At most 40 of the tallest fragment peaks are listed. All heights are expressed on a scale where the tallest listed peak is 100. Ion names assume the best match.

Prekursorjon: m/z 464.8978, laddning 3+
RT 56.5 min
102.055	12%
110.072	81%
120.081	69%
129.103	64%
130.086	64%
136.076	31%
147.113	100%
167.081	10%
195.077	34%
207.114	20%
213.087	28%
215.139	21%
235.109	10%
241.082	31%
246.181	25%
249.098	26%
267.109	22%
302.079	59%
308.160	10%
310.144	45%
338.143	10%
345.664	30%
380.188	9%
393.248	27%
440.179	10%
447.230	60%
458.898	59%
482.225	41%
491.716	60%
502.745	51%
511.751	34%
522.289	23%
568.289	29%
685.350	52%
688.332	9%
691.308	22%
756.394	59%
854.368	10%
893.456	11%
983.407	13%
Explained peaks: 147.113: y1 +K, 246.181: y2 +V, 393.248: y3 +F, 522.289: y4 +E, 685.350: y5 +Y, 756.394: y6 +A, 893.456: y7 +H, 447.230: y7^2, 511.751: y8^2 +E, 568.289: y9^2 +I, 129.103: y1-H2O, 130.086: y1-NH3, 502.745: y8-H2O^2, 241.082: b2-NH3, 482.225: b4-H2O, 310.144: b5-H2O^2, 691.308: b6-NH3, 345.664: b6-H2O^2, 854.368: b7-NH3, 983.407: b8-NH3, 491.716: b8-H2O^2, 458.898: precursor-H2O^3, 207.114: int. AY-CO, 235.109: int. AY, 249.098: int. EH-H2O, 267.109: int. EH, 338.143: int. EHA, 440.179: int. YEF, 102.055: immonium E, 110.072: immonium H, 120.081: immonium F, 136.076: immonium Y
Proposed sequence: QEIEHAYEFVK
Conf.: firm
Other candidates: nothing close
Calculated monoisotopic mass: 1391.6721 Da; Explained intensity: 87%; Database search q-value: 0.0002; Order taken from the database: Q1-E2

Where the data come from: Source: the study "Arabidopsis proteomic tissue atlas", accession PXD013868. The sample derives from Arabidopsis thaliana. Sample details: strain: Columbia-0; genotype: wild type. Protease: trypsin. Fragment spectra were generated by HCD and measured on Q Exactive HF.